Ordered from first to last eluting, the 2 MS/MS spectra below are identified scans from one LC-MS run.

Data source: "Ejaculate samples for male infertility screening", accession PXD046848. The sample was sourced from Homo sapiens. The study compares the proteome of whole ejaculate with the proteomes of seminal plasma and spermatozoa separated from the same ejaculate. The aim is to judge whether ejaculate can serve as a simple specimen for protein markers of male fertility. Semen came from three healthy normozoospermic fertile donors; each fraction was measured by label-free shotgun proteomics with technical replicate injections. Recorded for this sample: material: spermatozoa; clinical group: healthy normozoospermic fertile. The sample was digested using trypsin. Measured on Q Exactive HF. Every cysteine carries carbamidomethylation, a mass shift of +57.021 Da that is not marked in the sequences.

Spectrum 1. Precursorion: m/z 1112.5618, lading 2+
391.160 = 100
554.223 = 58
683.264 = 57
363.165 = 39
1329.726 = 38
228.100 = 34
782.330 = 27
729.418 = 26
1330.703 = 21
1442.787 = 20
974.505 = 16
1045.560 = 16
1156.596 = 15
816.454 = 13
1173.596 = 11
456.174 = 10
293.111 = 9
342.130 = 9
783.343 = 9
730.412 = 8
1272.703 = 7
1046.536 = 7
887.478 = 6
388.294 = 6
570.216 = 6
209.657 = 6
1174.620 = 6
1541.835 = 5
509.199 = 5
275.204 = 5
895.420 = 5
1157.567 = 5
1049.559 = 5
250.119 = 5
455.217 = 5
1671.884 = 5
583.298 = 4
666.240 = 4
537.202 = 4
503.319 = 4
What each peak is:
228.100  b2
275.204  y2
293.111  int YE
342.130  int PED
363.165  a3
388.294  y3
391.160  b3
455.217  int PEDI
456.174  int YYE
503.319  y4
537.202  b4-NH3
554.223  b4
570.216  int NYYE
666.240  b5-NH3
683.264  b5
729.418  y6
782.330  b6
816.454  y7
887.478  y8
895.420  b7
974.505  y9
1045.560  y10
1156.596  y11-NH3
1173.596  y11
1272.703  y12
1329.726  y13
1442.787  y14
1541.835  y15
Suggested sequence: [+42.0106]-ANYYEVLGVQASASPEDIKK
Match confidence: 0.99
Other contenders: n/a
Modified residues: acetylation on the N-terminus; Share of listed intensity explained: 87%

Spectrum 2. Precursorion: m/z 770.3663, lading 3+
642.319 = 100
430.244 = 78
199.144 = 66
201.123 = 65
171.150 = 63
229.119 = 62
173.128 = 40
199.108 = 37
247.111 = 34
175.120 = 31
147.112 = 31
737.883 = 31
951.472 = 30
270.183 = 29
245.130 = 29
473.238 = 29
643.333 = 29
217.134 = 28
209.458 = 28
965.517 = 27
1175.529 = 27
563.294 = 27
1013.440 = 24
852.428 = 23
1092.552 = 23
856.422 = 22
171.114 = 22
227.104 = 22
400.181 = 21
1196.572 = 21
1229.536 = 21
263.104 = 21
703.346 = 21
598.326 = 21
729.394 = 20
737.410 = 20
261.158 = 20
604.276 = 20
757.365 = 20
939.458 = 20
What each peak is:
147.112  y1
171.150  a2
199.144  b2
270.183  b3
400.181  int AVND
473.238  int DPFI
598.326  b6
604.276  y4
703.346  y5
1013.440  y7
Suggested sequence: VVAVNDPFIDPEYM[+15.9949]VYM[+15.9949]FK
Match confidence: 0.90
Other contenders: n/a
Modified residues: oxidation on M14 and oxidation on M17; Share of listed intensity explained: 25%